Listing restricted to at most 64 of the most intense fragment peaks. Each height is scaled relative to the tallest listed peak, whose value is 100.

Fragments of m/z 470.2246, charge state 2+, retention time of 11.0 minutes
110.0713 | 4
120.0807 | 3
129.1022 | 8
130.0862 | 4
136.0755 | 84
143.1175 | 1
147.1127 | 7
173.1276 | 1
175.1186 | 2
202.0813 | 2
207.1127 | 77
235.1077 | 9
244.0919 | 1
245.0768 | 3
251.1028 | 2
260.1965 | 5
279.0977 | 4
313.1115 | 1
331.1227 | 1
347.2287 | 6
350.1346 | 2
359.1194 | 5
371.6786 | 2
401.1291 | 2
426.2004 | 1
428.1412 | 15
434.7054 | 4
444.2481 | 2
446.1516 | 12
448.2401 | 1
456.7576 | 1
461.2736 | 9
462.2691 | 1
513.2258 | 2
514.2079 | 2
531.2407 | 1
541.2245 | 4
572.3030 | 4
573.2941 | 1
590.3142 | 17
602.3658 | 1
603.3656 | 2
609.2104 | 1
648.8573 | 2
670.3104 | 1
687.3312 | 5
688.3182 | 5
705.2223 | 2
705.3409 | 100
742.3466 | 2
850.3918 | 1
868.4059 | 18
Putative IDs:
- AYDENSIK (confidence 0.99)
Molecular formula: C40H62N10O16
Theoretical neutral mass: 938.4345 Da
Matched intensity: 88%
Bond coverage: 7 of 7
From protein: DNA topoisomerase (ATP-hydrolyzing) (Amuc_1194, B2URD4)
Position in protein: 2-9
Neutral mass: 938.435 Da
Order taken from the database: none
Fragment matches: 129.1022 (y1-H2O), 130.0862 (y1-NH3), 136.0755 (immonium Y), 147.1127 (y1), 202.0813 (internal-NS), 207.1127 (a2), 235.1077 (b2), 244.0919 (internal-EN), 245.0768 (internal-DE), 251.1028 (internal-YD-CO), 260.1965 (y2), 279.0977 (internal-YD), 313.1115 (internal-ENS-H2O), 331.1227 (internal-ENS), 347.2287 (y3), 350.1346 (b3), 359.1194 (internal-DEN), 434.7054 (y7++), 444.2481 (y4-NH3), 446.1516 (internal-DENS), 461.2736 (y4), 572.3030 (y5-H2O), 590.3142 (y5), 687.3312 (y6-H2O), 688.3182 (y6-NH3), 705.3409 (y6), 850.3918 (y7-H2O), 868.4059 (y7)

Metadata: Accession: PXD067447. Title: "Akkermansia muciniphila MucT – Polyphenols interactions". The specimen is from Akkermansia muciniphila ATCC BAA-835. The sample: strain: MucT (ATCC BAA-835); material: cells; medium: basal medium; treatment: vehicle control; time: 12 h. The protein sample was treated with trypsin for digestion. Instrument used: Orbitrap Exploris 480. Fragmentation used: HCD.